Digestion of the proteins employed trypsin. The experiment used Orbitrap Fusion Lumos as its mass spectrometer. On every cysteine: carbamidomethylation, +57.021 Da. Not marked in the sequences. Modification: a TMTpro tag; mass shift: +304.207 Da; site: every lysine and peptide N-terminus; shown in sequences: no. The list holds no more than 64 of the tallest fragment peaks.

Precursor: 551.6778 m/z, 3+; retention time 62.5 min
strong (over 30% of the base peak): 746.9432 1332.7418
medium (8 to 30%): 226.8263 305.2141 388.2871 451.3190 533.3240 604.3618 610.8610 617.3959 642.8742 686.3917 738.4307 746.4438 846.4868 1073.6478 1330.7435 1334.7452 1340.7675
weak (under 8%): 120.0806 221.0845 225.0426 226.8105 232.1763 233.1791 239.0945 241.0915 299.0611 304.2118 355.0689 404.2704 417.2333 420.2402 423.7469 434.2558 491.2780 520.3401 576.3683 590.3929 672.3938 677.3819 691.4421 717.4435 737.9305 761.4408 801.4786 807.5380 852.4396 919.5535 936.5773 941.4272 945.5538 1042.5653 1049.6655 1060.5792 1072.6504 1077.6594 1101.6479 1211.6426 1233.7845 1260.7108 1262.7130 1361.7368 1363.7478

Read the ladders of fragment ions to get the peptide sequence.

Precursor (3+) at m/z 551.6778: neutral mass 1652.012 Da.

In the y series, reading runs from the C-terminus and begins at water plus a proton (19.018):
y1 451.3190: +432.3012 = K(+304.21)
y? 807.5380: +356.2190 = a stretch that the mass alone does not identify
y? 936.5773: +129.0393 = E
y? 1049.6655: +113.0882 = L/I
y? 1233.7845: +184.1190 = a gap that could be A + L/I
Mass difference, last y ion to MH+: 419.23 = D with the terminal +304.21

b ladder (N-terminus first), start = proton (1.007):
b1 420.2402: +419.2329 = D with the terminal +304.21
b2 491.2780: +71.0378 = A
b3 604.3618: +113.0838 = L/I
b4 717.4435: +113.0817 = L/I
b5 846.4868: +129.0433 = E
b6 945.5538: +99.0670 = V
Beyond the last b ion, up to the whole peptide (MH+, less water): 689.45 = a stretch that the mass alone does not identify

Between the cleavages of b 945.5538 and y 451.3190, by the precursor mass: 257.15 = a gap that could be R + T

The steps fix DALLEV[257.15]K, where a mass stands for residues that they leave open. Leu and Ile weigh the same, so both are written L.

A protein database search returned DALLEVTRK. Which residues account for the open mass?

Gap 257.15 -> TR (257.149)
The peptide's calculated mass is 1652.012 Da.

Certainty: 99%
Peak identities:
304.2118 → y2 2+
305.2141 → intact tag
404.2704 → y4 2+
420.2402 → b1
451.3190 → y1
491.2780 → b2
576.3683 → a3
590.3929 → y2-NH3
604.3618 → b3
617.3959 → y8 2+
691.4421 → y3-NH3
717.4435 → b4
807.5380 → y4
846.4868 → b5
919.5535 → y5-NH3
936.5773 → y5
945.5538 → b6
1049.6655 → y6
1233.7845 → y8